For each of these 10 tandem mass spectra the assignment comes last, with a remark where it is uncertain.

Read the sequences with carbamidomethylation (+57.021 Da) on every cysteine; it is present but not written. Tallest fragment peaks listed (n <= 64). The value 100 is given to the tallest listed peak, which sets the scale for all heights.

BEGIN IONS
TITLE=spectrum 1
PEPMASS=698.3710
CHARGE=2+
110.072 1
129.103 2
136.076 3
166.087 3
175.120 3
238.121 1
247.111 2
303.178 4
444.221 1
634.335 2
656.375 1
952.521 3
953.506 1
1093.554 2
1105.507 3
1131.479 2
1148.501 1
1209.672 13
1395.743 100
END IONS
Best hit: GETRPVNPLEQR
Confidence: 90%
Annotation:
175.120	y1
303.178	y2
952.521	y8
1209.672	y10
444.221	b4
1395.743	precursor

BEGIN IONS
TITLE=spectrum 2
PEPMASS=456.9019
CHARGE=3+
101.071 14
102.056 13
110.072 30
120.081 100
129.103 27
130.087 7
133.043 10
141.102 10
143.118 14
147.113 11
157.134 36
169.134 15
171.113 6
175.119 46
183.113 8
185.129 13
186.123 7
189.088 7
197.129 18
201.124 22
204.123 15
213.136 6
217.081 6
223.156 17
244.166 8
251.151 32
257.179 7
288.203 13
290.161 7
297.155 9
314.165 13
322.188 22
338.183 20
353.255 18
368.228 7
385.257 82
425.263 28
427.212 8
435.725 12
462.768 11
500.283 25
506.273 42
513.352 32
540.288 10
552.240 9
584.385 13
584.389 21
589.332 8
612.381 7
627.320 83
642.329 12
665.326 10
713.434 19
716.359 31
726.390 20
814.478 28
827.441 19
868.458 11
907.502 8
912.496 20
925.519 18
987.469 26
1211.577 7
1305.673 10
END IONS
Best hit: HISPAFSEDPLR
Confidence: 99%
Annotation:
175.119	y1
288.203	y2
385.257	y3
500.283	y4
716.359	y6
251.151	b2
338.183	b3
506.273	b5
368.228	y3-NH3
223.156	a2
102.056	immonium E
110.072	immonium H
120.081	immonium F

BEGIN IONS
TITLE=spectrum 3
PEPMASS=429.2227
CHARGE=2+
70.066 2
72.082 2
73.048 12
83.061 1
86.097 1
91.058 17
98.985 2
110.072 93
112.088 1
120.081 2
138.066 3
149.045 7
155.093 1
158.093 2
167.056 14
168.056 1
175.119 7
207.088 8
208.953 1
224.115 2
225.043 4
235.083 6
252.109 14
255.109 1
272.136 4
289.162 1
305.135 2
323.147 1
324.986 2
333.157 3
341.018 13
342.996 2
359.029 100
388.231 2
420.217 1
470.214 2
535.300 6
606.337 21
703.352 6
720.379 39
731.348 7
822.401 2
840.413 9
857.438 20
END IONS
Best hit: HNAFVNR
Confidence: 99%
Annotation:
175.119	y1
289.162	y2
388.231	y3
535.300	y4
606.337	y5
720.379	y6
252.109	b2
323.147	b3
470.214	b4
158.093	y1-NH3
272.136	y2-NH3
703.352	y6-NH3
235.083	b2-NH3
305.135	b3-H2O
224.115	a2
420.217	precursor-H2O++
857.438	precursor
333.157	NAF internal
72.082	immonium V
110.072	immonium H
112.088	immonium R-NH3
120.081	immonium F

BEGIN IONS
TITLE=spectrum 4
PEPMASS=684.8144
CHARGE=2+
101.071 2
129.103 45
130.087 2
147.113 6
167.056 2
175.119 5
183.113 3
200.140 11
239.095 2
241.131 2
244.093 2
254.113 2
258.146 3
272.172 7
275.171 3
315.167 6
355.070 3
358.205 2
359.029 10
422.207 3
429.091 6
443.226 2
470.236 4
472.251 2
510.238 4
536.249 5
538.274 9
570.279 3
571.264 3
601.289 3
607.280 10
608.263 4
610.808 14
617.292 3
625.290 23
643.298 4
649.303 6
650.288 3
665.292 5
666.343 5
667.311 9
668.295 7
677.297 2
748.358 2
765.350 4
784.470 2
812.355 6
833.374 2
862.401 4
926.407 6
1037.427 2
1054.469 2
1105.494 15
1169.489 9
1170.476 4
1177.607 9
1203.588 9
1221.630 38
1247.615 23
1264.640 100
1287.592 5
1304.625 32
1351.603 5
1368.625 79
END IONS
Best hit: AKDQNFENM[+15.9949]QK
Confidence: 90%
Annotation:
147.113	y1
275.171	y2
422.207	y3
536.249	y4
665.292	y5
812.355	y6
926.407	y7
1054.469	y8
1169.489	y9
649.303	y10++
200.140	b2
315.167	b3
443.226	b4
833.374	b7
129.103	y1-H2O
130.087	y1-NH3
258.146	y2-NH3
472.251	y4-CH4SO
748.358	y6-CH4SO
862.401	y7-CH4SO
1037.427	y8-NH3
1105.494	y9-CH4SO
183.113	b2-NH3
1368.625	precursor
101.071	immonium Q

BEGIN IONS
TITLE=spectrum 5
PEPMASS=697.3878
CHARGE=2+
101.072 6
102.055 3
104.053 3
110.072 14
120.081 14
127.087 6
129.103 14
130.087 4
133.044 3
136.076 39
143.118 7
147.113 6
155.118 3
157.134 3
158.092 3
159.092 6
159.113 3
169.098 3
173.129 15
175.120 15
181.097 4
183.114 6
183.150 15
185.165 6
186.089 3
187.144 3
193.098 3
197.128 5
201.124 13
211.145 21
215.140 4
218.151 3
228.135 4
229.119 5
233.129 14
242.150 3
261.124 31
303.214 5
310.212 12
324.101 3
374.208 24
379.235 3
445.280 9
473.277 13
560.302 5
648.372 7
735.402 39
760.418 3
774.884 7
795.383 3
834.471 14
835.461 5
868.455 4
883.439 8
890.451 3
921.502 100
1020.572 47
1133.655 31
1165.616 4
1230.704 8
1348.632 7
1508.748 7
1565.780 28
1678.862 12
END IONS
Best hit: YPLVSVSSATITR
Confidence: 99%
Annotation:
175.120	y1
648.372	y6
735.402	y7
834.471	y8
921.502	y9
1020.572	y10
1133.655	y11
1230.704	y12
261.124	b2
374.208	b3
473.277	b4
158.092	y1-NH3
233.129	a2
445.280	a4
183.150	PL-CO internal
187.144	TI-CO internal
197.128	TI-H2O internal
211.145	PL internal
215.140	TI internal
310.212	PLV internal
136.076	immonium Y

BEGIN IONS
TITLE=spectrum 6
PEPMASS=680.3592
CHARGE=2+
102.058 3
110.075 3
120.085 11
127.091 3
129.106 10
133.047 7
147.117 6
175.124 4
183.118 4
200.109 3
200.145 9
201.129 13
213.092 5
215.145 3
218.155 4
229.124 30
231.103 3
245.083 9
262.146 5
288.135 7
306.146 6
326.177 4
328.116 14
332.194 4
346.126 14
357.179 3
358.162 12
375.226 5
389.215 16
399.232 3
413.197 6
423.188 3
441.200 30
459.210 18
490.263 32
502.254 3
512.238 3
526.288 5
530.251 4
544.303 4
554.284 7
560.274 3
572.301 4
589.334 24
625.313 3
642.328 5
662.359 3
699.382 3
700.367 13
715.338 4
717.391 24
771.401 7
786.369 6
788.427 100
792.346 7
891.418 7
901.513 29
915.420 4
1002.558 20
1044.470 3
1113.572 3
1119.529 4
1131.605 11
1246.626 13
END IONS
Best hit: IDETIAQVTGNAK
Confidence: 99%
Annotation:
332.194	y3
389.215	y4
490.263	y5
589.334	y6
717.391	y7
788.427	y8
901.513	y9
1002.558	y10
1131.605	y11
1246.626	y12
358.162	b3
459.210	b4
699.382	y7-H2O
700.367	y7-NH3
441.200	b4-H2O
554.284	b5-H2O
328.116	DET-H2O internal
346.126	DET internal

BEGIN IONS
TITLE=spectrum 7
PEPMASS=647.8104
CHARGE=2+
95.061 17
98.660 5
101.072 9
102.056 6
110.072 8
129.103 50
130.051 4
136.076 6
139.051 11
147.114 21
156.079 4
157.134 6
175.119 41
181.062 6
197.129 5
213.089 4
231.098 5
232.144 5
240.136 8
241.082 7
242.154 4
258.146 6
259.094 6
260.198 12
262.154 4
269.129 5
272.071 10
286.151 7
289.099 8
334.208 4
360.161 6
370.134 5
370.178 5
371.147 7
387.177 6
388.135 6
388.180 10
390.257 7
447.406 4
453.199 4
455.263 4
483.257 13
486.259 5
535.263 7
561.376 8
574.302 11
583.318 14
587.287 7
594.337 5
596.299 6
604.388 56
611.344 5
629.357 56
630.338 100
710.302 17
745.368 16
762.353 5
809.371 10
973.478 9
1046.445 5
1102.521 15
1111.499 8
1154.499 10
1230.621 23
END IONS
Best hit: KEEVVGAEMM[+15.9949]R
Confidence: 70%
Lower-ranked matches: KEEVVGAEM[+15.9949]MR (20%)
The doubt is over which residue is modified.
Annotation (top candidate):
175.119	y1
453.199	y3
710.302	y6
809.371	y7
258.146	b2
486.259	b4
973.478	b9
745.368	y7-CH4SO
1102.521	y10-CH4SO
240.136	b2-H2O
102.056	immonium E

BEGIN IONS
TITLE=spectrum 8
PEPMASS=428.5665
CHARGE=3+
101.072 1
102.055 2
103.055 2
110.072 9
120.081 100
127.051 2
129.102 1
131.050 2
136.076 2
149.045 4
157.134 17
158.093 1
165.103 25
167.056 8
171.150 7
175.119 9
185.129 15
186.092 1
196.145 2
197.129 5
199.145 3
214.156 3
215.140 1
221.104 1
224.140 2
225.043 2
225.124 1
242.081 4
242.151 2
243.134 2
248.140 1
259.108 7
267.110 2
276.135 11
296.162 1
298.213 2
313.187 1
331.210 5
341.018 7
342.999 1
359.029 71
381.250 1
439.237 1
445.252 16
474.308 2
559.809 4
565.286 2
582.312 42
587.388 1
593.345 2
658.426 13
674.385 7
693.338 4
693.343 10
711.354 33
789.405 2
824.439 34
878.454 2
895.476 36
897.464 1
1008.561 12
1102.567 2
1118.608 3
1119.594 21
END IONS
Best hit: FQLALEHNGVR
Confidence: 99%
Annotation:
175.119	y1
331.210	y3
445.252	y4
582.312	y5
711.354	y6
824.439	y7
895.476	y8
1008.561	y9
276.135	b2
158.093	y1-NH3
565.286	y5-NH3
693.343	y6-H2O
878.454	y8-NH3
439.237	y8-H2O++
1118.608	y10-H2O
1119.594	y10-NH3
559.809	y10-H2O++
259.108	b2-NH3
248.140	a2
157.134	LA-CO internal
185.129	LA internal
214.156	QL-CO internal
215.140	LE-CO internal
225.124	LE-H2O internal
242.151	QL internal
243.134	LE internal
267.110	EH internal
298.213	LAL internal
313.187	QLA internal
101.072	immonium Q
102.055	immonium E
110.072	immonium H
120.081	immonium F

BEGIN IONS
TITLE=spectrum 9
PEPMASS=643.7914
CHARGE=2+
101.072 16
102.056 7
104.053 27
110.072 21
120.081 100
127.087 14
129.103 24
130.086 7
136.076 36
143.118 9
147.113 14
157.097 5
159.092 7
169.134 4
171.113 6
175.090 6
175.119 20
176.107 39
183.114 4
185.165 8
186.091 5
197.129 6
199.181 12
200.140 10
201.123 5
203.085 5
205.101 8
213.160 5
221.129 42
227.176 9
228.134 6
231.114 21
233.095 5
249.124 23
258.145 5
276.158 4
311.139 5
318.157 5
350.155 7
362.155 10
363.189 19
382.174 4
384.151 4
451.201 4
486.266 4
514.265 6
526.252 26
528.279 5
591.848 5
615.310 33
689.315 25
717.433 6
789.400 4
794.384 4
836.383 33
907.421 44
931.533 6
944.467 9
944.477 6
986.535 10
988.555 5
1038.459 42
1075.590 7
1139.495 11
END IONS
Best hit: FTMAFYYSEK
Confidence: 99%
Annotation:
147.113	y1
276.158	y2
363.189	y3
526.252	y4
689.315	y5
836.383	y6
907.421	y7
1038.459	y8
249.124	b2
451.201	b4
129.103	y1-H2O
130.086	y1-NH3
258.145	y2-H2O
231.114	b2-H2O
362.155	b3-H2O
221.129	a2
175.090	MA-CO internal
203.085	MA internal
205.101	TM-CO internal
233.095	TM internal
311.139	FY internal
350.155	MAF internal
382.174	AFY internal
102.056	immonium E
104.053	immonium M
120.081	immonium F
136.076	immonium Y

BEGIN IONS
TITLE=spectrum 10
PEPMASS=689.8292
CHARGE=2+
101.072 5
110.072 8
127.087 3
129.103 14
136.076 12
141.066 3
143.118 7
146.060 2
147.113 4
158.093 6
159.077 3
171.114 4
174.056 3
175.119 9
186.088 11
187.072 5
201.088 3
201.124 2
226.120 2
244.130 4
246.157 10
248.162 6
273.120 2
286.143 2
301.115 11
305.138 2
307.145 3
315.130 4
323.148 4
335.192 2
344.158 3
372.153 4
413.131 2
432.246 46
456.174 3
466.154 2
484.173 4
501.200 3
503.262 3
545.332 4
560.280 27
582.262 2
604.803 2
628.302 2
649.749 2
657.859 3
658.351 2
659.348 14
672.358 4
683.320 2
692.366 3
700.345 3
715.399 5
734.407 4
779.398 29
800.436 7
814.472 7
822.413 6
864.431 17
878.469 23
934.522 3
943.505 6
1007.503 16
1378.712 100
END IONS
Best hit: ADNAEVSM[+15.9949]IPSTK
Confidence: 99%
Annotation:
147.113	y1
248.162	y2
335.192	y3
432.246	y4
545.332	y5
692.366	y6
779.398	y7
878.469	y8
1007.503	y9
187.072	b2
301.115	b3
372.153	b4
501.200	b5
129.103	y1-H2O
715.399	y7-CH4SO
814.472	y8-CH4SO
484.173	b5-NH3
582.262	b6-H2O
159.077	a2
273.120	a3
344.158	a4
286.143	PST internal
315.130	NAE internal

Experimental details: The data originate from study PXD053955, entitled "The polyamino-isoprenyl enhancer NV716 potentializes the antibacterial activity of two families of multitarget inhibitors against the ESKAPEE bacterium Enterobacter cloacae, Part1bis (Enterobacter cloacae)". Sample species: Enterobacter cloacae. The study tests whether the membrane-permeabilizing enhancer NV716 lets oxadiazolone (OX) and cyclipostin/cyclophostin (CyC) inhibitors act on Enterobacter cloacae. It identifies their protein targets by click-chemistry activity-based protein profiling. Cultures were treated with alkyne probes iBPyneOX or CyC32yne plus NV716, or DMSO plus NV716 as the control. Biotin-clicked proteins were enriched on streptavidin and compared by label-free quantification. Protein cleavage by trypsin. Instrument for these spectra: Q Exactive Plus. Charge deconvolution was applied to those fragments whose charge was readable.